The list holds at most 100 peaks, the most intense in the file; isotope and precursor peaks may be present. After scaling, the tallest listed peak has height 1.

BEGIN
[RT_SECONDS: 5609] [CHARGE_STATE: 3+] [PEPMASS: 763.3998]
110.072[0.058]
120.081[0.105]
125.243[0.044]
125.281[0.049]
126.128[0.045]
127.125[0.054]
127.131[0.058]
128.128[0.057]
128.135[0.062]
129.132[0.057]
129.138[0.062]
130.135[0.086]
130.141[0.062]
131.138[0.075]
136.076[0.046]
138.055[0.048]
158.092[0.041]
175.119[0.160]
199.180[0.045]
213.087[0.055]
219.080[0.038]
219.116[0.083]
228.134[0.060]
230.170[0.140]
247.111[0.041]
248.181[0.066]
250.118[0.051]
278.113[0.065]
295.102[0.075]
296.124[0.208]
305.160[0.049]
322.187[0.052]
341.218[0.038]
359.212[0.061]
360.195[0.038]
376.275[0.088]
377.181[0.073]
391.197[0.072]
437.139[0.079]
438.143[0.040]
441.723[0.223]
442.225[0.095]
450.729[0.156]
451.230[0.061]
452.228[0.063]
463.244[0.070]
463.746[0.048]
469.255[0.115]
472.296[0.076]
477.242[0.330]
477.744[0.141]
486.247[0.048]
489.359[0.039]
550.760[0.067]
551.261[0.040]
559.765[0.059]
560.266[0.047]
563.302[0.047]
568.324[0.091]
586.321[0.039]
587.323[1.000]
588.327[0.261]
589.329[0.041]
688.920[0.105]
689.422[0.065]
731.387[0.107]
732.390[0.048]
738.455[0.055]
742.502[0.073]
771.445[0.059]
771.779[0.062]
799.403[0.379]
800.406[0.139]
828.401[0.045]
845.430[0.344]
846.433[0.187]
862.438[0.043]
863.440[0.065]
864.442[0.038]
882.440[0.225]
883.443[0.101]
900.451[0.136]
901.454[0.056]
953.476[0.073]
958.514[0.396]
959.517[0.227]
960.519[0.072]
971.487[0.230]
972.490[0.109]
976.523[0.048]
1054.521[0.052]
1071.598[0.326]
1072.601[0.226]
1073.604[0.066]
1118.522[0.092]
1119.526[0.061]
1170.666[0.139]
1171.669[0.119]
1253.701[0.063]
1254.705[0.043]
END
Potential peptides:
* (tmt)-ELDPDTAM(ox)VLINYVFFR	confident
Modifications: a TMT 6/10/11-plex tag on the N-terminus and oxidation on M8 | Mass error: +0.6 ppm | Matched intensity: 72% | Bonds covered: 15 of 16 | Precursor neutral mass: 2287.178 Da
Marked peaks: 120.081 -> imm F; 126.128 -> tag reporter; 127.125 -> tag reporter; 127.131 -> tag reporter; 128.128 -> tag reporter; 128.135 -> tag reporter; 129.132 -> tag reporter; 129.138 -> tag reporter; 130.135 -> tag reporter; 130.141 -> tag reporter; 131.138 -> tag reporter; 136.076 -> imm Y; 158.092 -> y1-NH3; 175.119 -> y1; 213.087 -> internal DP; 219.080 -> internal AM(ox); 219.116 -> internal M(ox)V-CO; 228.134 -> internal IN; 230.170 -> cleaved tag; 247.111 -> internal M(ox)V; 250.118 -> internal NY-CO; 278.113 -> internal NY; 305.160 -> y2-NH3; 322.187 -> y2; 341.218 -> internal LIN; 359.212 -> b1; 360.195 -> internal M(ox)VL; 377.181 -> internal NYV; 391.197 -> internal INY; 452.228 -> y3-NH3; 469.255 -> y3; 472.296 -> b2; 568.324 -> y4; 587.323 -> b3; 588.327 -> b3 13C; 589.329 -> b3 13C2; 731.387 -> y5; 732.390 -> y5 13C; 799.403 -> b5; 800.406 -> b5 13C; 828.401 -> y6-NH3; 845.430 -> y6; 846.433 -> y6 13C; 882.440 -> b6-H2O; 883.443 -> b6-H2O 13C; 900.451 -> b6; 901.454 -> b6 13C; 953.476 -> b7-H2O; 958.514 -> y7; 959.517 -> y7 13C; 960.519 -> y7 13C2; 971.487 -> b7; 972.490 -> b7 13C; 1054.521 -> b8-CH4SO; 1071.598 -> y8; 1072.601 -> y8 13C; 1073.604 -> y8 13C2; 1118.522 -> b8; 1119.526 -> b8 13C; 1170.666 -> y9; 1171.669 -> y9 13C; 1253.701 -> y10-CH4SO; 1254.705 -> y10-CH4SO 13C

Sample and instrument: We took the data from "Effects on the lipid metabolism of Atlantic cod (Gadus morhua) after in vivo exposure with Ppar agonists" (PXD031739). Organism of origin: Gadus morhua. Protease: trypsin. Instrument: Q Exactive, HCD.